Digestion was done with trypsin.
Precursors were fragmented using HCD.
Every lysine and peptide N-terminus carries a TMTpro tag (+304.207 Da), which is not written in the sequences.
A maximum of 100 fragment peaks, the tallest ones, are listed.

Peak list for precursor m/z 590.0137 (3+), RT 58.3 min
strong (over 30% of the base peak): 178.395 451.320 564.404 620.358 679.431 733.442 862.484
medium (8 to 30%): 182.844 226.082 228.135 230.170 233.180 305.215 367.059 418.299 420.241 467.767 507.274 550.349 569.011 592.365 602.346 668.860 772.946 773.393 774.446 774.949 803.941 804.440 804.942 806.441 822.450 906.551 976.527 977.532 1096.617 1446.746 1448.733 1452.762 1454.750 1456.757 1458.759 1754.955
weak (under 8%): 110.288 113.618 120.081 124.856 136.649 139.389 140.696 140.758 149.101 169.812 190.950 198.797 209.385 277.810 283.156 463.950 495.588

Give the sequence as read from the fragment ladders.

The neutral mass of the precursor (m/z 590.0137, 3+) is 1767.019 Da.

y series from the C-terminal end, starting value H2O + H+ (19.018):
y1 451.320: +432.302 = K(+304.21)
y2 564.404: +113.084 = L/I
y3 679.431: +115.027 = D
y5 906.551: +227.120 = a gap (could be A + R, or L/I + N, or Q + V, in either order)
MH+ minus the last y ion: 861.48 = unidentified residues

The b-ion series, read from the N-terminus, with a start of 1.007 (one proton):
b1 420.241: +419.234 = D with the terminal +304.21
b2 507.274: +87.033 = S
b3 620.358: +113.084 = L/I
b4 733.442: +113.084 = L/I
b5 862.484: +129.042 = E
b6 976.527: +114.043 = N

The complement of y 679.431 lies 113.08 from b 976.527: L/I

The spectrum matches DSILENLDLK, whose calculated mass is 1767.028 Da. The steps do not tell L from I, so the letters chosen there are not shown by the ladders.

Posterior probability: 90%
Peak assignments: 451.32 -> y1 +K; 564.40 -> y2 +L; 679.43 -> y3 +D; 906.55 -> y5 +NL; 420.24 -> b1 +D; 507.27 -> b2 +S; 620.36 -> b3 +I; 733.44 -> b4 +L; 862.48 -> b5 +E; 976.53 -> b6 +N; 602.35 -> b3-H2O; 592.37 -> a3; 228.14 -> int NL; 305.22 -> tag ion; 977.53 -> b6 iso1